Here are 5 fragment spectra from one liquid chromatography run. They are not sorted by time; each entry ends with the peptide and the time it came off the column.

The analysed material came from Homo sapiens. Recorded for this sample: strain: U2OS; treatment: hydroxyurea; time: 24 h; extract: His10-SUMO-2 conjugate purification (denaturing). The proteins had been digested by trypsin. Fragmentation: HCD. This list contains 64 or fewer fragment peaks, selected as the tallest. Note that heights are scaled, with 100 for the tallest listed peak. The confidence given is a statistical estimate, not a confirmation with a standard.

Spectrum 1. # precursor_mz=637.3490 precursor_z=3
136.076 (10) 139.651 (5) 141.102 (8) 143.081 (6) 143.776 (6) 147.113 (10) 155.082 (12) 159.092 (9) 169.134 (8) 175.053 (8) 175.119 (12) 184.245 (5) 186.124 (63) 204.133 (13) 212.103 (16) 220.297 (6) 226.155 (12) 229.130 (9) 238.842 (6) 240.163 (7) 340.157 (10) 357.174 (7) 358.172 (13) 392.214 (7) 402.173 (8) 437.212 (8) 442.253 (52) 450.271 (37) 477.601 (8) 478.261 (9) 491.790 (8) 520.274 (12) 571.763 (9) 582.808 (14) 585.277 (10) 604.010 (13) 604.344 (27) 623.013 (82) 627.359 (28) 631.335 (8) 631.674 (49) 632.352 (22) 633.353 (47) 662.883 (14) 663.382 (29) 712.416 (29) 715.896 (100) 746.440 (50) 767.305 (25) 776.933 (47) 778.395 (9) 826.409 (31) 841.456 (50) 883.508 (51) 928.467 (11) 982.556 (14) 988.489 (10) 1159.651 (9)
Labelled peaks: y1 +K at 147.113; y2 +G at 204.133; y4 +ST at 392.214; y5 +Q at 520.274; y6 +L at 633.353; y7 +I at 746.440; y8 +H at 883.508; y8(2+) at 442.253; y9 +V at 982.556; y9(2+) at 491.790; y12(2+) +SAL at 627.359; y13(2+) +A at 662.883; y14(2+) +V at 712.416; y15(2+) +E at 776.933; y16(2+) +E at 841.456; y17(3+) +K at 604.010; b2 +[Carbamyl]-GK at 229.130; b3 +E at 358.172; b9 at 928.467; b11(2+) +VH at 582.808; y2-H2O at 186.124; b2-NH3 at 212.103; b3-H2O at 340.157; precursor-H2O(3+) at 631.335; precursor-NH3(3+) at 631.674; y17(3+) 13C at 604.344
Best candidate: [Carbamyl]-GKEEVASALVHILQSTGK (confidence 99%)
RT: 105.0 min

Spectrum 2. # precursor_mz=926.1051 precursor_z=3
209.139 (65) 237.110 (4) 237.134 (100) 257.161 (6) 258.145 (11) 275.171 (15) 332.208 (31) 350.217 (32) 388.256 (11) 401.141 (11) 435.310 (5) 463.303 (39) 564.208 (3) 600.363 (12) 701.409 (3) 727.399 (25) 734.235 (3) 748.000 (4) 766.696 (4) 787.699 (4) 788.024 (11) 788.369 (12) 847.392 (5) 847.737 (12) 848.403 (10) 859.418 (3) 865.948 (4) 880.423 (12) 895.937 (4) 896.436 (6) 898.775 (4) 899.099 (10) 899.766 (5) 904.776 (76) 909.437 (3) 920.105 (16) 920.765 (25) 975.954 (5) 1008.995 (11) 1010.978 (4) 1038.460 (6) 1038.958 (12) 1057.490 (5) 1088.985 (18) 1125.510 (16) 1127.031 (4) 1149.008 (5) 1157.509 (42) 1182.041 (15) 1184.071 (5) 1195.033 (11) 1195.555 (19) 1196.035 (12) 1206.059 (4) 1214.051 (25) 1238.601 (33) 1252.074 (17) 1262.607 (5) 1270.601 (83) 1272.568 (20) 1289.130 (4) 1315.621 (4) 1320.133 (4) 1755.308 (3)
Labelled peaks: y2 +QK at 275.171; y3 +I at 388.256; y17(2+) at 1038.460; y18(2+) +T at 1088.985; y19(2+) +H at 1157.509; y20(2+) +I at 1214.051; y21(2+) +L at 1270.601; y22(2+) +V at 1320.133; y22(3+) at 880.423; b2 +HV at 237.134; b3 +L at 350.217; b4 +I at 463.303; b5 +H at 600.363; b6 +T at 701.409; b15(2+) at 895.937; b16(2+) +C[Carbamidomethyl] at 975.954; b20(2+) at 1195.033; b22(2+) +IQ at 1315.621; y2-H2O at 257.161; y2-NH3 at 258.145; y19-CH4SO(2+) at 1125.510; y19-NH3(2+) at 1149.008; y21-CH4SO(2+) at 1238.601; b3-H2O at 332.208; a2 at 209.139; a4 at 435.310; precursor-CH4SO(3+) at 904.776; precursor-H2O(3+) at 920.105; b15(2+) 13C at 896.436; y17(2+) 13C at 1038.958
Best candidate: HVLIHTGERPFQC[Carbamidomethyl]SQC[Carbamidomethyl]SM[Oxidation]GFIQK (confidence 99%)
RT: 51.0 min

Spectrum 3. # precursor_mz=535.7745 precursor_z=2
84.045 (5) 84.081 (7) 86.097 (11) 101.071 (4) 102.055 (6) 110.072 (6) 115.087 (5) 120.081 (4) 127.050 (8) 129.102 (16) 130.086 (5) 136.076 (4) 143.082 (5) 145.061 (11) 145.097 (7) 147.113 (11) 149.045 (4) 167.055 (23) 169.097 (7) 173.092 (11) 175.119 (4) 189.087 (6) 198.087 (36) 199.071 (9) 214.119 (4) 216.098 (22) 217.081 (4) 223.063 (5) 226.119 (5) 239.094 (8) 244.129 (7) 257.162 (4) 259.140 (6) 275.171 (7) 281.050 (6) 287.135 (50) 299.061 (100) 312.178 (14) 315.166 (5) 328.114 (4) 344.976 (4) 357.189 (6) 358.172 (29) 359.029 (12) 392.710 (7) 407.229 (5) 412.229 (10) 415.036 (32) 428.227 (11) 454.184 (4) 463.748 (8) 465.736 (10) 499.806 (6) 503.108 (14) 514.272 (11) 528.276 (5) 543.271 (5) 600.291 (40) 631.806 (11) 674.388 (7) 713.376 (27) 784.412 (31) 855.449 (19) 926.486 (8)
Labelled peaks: y1 +K at 147.113; y2 +Q at 275.171; y3 +H at 412.229; y4 +M at 543.271; y5 +G at 600.291; y6 +L at 713.376; y6(2+) at 357.189; y7 +A at 784.412; y7(2+) at 392.710; y8 +A at 855.449; y8(2+) at 428.227; y9 +A at 926.486; y9(2+) at 463.748; b1 +[Carbamyl]-T at 145.061; b2 +A at 216.098; b3 +A at 287.135; b4 +A at 358.172; b6 +LG at 528.276; y1-H2O at 129.102; y1-NH3 at 130.086; y2-H2O at 257.162; b2-H2O at 198.087; a3 at 259.140; int. AA-CO at 115.087; int. AA at 143.082; int. AAA at 214.119; int. GMHQ at 454.184; imm(Q-NH3) at 84.045; imm(K-NH3) at 84.081; imm(L/I) at 86.097; imm(Q) at 101.071; imm(H) at 110.072
Best candidate: [Carbamyl]-TAAALGMHQK (confidence 99%)
RT: 29.5 min

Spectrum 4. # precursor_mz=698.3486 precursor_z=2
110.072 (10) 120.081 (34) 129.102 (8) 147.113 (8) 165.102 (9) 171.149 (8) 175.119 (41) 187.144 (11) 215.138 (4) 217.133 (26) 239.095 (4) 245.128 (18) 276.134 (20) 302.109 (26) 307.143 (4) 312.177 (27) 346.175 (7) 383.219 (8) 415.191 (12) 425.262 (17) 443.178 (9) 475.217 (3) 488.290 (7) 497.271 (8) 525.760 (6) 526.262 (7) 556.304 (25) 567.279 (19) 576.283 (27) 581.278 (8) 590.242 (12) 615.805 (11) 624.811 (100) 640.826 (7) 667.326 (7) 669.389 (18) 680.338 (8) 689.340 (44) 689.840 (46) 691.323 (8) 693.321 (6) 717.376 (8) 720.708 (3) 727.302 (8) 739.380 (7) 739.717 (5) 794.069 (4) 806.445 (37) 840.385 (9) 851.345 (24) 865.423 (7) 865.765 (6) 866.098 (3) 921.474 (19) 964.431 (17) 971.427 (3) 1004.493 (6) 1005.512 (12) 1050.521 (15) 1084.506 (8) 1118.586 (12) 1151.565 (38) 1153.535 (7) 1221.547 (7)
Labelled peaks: y1 +R at 175.119; y2 +H at 312.177; y3 +I at 425.262; y4 +M at 556.304; y5 +L at 669.389; y6 +H at 806.445; y7 +D at 921.474; y8 +E at 1050.521; y8(2+) at 525.760; y9 +T at 1151.565; y9(2+) at 576.283; y10(2+) +P at 624.811; b2 +FP at 245.128; b3 +T at 346.175; b4 +E at 475.217; b5 +D at 590.242; b6 +H at 727.302; b7 +L at 840.385; b8 +M at 971.427; b9 +I at 1084.506; y9-H2O(2+) at 567.279; y10-H2O(2+) at 615.805; a2 at 217.133; precursor-H2O(2+) at 689.340; precursor-NH3(2+) at 689.840; int. PTED at 443.178; int. PTEDHL at 693.321; imm(H) at 110.072; imm(F) at 120.081; y8(2+) 13C at 526.262
Best candidate: FPTEDHLMIHR (confidence 99%)
RT: 45.2 min

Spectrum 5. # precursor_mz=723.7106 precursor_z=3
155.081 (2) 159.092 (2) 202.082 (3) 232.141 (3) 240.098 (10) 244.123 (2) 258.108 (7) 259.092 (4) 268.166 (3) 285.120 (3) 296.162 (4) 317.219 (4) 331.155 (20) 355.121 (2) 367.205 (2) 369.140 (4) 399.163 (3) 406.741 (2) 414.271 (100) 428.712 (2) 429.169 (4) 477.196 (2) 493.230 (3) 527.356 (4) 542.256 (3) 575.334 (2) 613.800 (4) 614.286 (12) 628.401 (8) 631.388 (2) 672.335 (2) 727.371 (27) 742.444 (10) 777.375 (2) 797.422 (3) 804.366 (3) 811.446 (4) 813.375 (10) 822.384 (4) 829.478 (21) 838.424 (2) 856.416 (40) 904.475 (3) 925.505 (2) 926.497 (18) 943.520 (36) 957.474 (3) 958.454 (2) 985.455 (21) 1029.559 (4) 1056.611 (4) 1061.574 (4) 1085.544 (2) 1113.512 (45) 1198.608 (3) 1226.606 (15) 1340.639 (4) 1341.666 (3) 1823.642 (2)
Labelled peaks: y3 +GLK at 317.219; y4 +P at 414.271; y5 +I at 527.356; y6 +T at 628.401; y7 +N at 742.444; y8 +S at 829.478; y9 +N at 943.520; y10 +I at 1056.611; b2 +[Carbamyl]-MR at 331.155; b4 +PW at 614.286; b5 +L at 727.371; b6 +E at 856.416; b6(2+) at 428.712; b7 +E at 985.455; b7(2+) at 493.230; b8 +Q at 1113.512; b9 +I at 1226.606; b9(2+) at 613.800; b10 +N at 1340.639; y9-H2O at 925.505; y9-NH3 at 926.497; b13-NH3(2+) at 813.375; a9 at 1198.608; int. PG at 155.081; int. NS at 202.082; int. EQ-H2O at 240.098; int. EQ at 258.108; int. EE at 259.092; int. IPG at 268.166; imm(W) at 159.092
Best candidate: [Carbamyl]-MRPWLEEQINSNTIPGLK (confidence 99%)
RT: 105.6 min